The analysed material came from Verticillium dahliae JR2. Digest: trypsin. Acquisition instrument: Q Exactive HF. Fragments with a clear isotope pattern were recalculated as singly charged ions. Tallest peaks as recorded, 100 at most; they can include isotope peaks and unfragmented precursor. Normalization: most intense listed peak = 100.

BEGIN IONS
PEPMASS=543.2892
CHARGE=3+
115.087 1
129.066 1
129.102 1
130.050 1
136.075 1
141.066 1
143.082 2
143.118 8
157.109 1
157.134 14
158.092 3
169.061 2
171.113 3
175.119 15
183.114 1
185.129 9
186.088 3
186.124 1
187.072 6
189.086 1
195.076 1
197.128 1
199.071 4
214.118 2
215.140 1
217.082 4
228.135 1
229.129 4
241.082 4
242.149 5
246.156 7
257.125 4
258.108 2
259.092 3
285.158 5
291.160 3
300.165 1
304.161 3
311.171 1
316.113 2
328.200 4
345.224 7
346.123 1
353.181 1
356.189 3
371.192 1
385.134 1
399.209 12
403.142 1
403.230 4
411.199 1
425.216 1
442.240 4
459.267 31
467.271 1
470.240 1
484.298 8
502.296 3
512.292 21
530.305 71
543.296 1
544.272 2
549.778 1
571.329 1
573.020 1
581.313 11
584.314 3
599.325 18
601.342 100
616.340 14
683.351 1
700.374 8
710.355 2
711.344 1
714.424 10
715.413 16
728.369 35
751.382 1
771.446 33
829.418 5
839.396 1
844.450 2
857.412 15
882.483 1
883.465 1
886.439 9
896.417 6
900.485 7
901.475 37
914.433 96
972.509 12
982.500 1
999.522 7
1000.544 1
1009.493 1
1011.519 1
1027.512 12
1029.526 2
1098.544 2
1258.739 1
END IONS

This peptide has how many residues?
15 residues.

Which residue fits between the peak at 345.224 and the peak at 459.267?
The step is 114.043; asparagine (N) has residue mass 114.043 and matches it.

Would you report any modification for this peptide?
Negative.

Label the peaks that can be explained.
int AA-CO: 115.087
int AA: 143.082
int GL-CO: 143.118
y(1)-H2O: 157.109
int LA-CO: 157.134
y(1)-NH3: 158.092
int EG-H2O: 169.061
int GL: 171.113
y(1): 175.119
int LA: 185.129
int AN: 186.088
int NV-CO: 186.124
int EG: 187.072
int SE-CO: 189.086
int SE-H2O: 199.071
int NV: 214.118
int SE: 217.082
int NL: 228.135
y(2)-NH3: 229.129
int EE-H2O: 241.082
int GLA: 242.149
y(2): 246.156
int AAN: 257.125
int EE: 259.092
int ANV: 285.158
b(5)-H2O++: 291.160
b(5)++: 300.165
int EEG: 316.113
y(3)-NH3: 328.200
y(3): 345.224
int SEE: 346.123
int EGLA: 371.192
b(3): 399.209
y(4)-NH3: 442.240
y(4): 459.267
a(4): 484.298
b(4): 512.292
y(5): 530.305
b(10)++: 549.778
a(5): 571.329
b(5)-H2O: 581.313
y(6)-NH3: 584.314
b(5): 599.325
y(6): 601.342
a(6): 700.374
b(6)-H2O: 710.355
b(6)-NH3: 711.344
y(7): 714.424
b(6): 728.369
y(8): 771.446
a(7): 829.418
b(7)-H2O: 839.396
b(7): 857.412
y(9)-H2O: 882.483
y(9)-NH3: 883.465
a(8): 886.439
b(8)-H2O: 896.417
y(9): 900.485
b(8): 914.433
a(9): 999.522
y(10)-H2O: 1011.519
b(9): 1027.512
y(10): 1029.526
b(10): 1098.544

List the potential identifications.
  RQNLSEEGLAANVAR: very high